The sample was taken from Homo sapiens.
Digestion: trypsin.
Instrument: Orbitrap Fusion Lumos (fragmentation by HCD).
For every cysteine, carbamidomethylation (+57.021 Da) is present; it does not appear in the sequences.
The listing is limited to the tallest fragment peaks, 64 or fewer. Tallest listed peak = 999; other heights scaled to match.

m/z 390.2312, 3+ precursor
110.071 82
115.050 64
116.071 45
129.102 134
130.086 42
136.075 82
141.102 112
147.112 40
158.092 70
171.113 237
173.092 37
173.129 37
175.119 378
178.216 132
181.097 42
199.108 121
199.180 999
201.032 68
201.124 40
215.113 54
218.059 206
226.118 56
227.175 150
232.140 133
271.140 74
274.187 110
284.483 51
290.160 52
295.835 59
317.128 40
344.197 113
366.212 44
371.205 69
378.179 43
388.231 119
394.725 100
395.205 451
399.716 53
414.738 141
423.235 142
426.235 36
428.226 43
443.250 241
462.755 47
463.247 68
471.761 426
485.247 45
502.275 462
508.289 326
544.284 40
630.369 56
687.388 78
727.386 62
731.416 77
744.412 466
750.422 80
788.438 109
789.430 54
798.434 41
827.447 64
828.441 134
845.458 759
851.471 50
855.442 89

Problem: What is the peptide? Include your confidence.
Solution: LLPTK[+114.0429]NNVR, almost certain

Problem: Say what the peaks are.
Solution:
| m/z | ion |
|---|---|
| 158.092 | y1-NH3 |
| 171.113 | internal-PT-CO |
| 175.119 | y1 |
| 181.097 | internal-PT-H2O |
| 199.108 | internal-PT |
| 199.180 | a2 |
| 227.175 | b2 |
| 274.187 | y2 |
| 371.205 | y3-NH3 |
| 388.231 | y3 |
| 423.235 | y6^2 |
| 462.755 | y7-H2O^2 |
| 463.247 | y7-NH3^2 |
| 471.761 | y7^2 |
| 485.247 | y4-NH3 |
| 502.275 | y4 |
| 727.386 | y5-NH3 |
| 744.412 | y5 |
| 827.447 | y6-H2O |
| 828.441 | y6-NH3 |
| 845.458 | y6 |

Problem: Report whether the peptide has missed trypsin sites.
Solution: No site was missed.

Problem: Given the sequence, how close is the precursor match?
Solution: Theoretical m/z = 390.2314, thus error = -0.5 ppm.

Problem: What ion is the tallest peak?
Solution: The annotation at m/z 199.180 is a2, which stands for the first 2 residues (LL), charge 1+, minus CO.